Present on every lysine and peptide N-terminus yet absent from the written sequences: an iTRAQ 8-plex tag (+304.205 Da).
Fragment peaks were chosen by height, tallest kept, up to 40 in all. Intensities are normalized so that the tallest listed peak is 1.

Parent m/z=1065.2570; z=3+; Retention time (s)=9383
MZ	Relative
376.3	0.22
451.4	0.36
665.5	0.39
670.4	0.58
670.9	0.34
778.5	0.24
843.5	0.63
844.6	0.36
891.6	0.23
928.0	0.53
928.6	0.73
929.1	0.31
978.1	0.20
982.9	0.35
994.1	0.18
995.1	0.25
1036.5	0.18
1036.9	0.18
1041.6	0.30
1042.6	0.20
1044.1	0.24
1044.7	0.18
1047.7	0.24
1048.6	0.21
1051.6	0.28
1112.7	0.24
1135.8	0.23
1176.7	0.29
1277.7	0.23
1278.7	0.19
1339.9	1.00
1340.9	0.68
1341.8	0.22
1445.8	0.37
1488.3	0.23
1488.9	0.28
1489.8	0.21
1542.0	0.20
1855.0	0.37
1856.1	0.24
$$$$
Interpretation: APSVALPTAQVPTDPGYFSVLLDVK
Est. probability: 0.90
Mods: only the fixed ones; Formula: C134[13C]14H237N33[15N]2O42; Monoisotopic mass: 3192.7896 Da; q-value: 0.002; Protein's organism: Rattus norvegicus; Measured neutral mass: 3192.749 Da; Stretches of unproven order: P2-L6, P7-A9, Q10-V11, P12-D14, P15-V20, D23-V24
Labelled peaks:
451.4 → y1
665.5 → y3
778.5 → y4
891.6 → y5
1542.0 → y11
1855.0 → y14
928.0 → y14++
376.3 → b1
843.5 → b6
1112.7 → b9
1339.9 → b11
670.4 → b11++
1041.6 → y16++ or b8
844.6 → b6 M+1
1340.9 → b11 M+1
1856.1 → y14 M+1

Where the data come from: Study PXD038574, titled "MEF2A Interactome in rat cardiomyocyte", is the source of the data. This sample is of Rattus norvegicus origin. The sample: strain: Sprague Dawley; material: primary neonatal cardiomyocytes; treatment: anti-Flag immunoprecipitation; medium: DMEM/F12 with 10% fetal bovine serum; mixed conditions: 3 Flag-MEF2A transfected and 3 non-transfected control IPs. The enzyme used for digestion was trypsin. Measured on Orbitrap Fusion (CID). Fragments were measured at unit resolution, so match them within 0.5 m/z.